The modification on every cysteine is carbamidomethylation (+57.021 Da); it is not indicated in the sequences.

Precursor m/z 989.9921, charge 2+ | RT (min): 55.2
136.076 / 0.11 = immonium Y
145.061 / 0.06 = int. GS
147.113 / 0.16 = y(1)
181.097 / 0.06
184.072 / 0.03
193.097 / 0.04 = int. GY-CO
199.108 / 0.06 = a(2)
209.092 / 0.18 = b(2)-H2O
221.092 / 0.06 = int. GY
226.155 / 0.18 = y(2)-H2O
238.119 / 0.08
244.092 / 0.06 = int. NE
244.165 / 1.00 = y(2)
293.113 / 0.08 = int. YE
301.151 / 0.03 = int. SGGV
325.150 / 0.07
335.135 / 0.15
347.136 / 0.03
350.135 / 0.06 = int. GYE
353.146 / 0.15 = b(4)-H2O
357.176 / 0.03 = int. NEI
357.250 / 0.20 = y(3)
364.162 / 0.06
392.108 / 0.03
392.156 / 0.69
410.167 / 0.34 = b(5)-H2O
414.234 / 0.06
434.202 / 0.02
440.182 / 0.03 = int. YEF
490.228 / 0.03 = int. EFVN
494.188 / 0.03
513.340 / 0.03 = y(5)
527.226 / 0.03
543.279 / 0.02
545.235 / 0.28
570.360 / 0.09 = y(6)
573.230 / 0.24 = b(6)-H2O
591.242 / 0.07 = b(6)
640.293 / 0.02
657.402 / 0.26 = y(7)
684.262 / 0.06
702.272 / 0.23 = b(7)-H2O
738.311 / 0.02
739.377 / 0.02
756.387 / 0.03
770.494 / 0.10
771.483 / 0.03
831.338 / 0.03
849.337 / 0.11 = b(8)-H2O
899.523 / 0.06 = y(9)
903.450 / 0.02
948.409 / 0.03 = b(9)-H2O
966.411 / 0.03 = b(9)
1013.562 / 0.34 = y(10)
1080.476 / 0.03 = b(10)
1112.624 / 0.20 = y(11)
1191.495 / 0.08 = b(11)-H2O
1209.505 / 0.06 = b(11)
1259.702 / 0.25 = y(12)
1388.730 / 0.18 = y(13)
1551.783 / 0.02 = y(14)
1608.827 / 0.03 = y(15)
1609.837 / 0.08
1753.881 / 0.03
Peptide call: EPGSGYEFVNEISGGVIPK - 99%
Elemental formula: C89H135N21O30
Monoisotopic mass: 1977.9684 Da
Precursor mass error: +0.6 ppm
Backbone bonds with an ion: 14 of 18
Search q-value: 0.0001
Protein: Elongation factor G (fusA, P56002)
Organism: Helicobacter pylori
Observed mass: 1977.970 Da

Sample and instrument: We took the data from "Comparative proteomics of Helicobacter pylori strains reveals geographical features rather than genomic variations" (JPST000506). Recorded for this sample: organism: Helicobacter pylori. The proteins underwent trypsin digestion.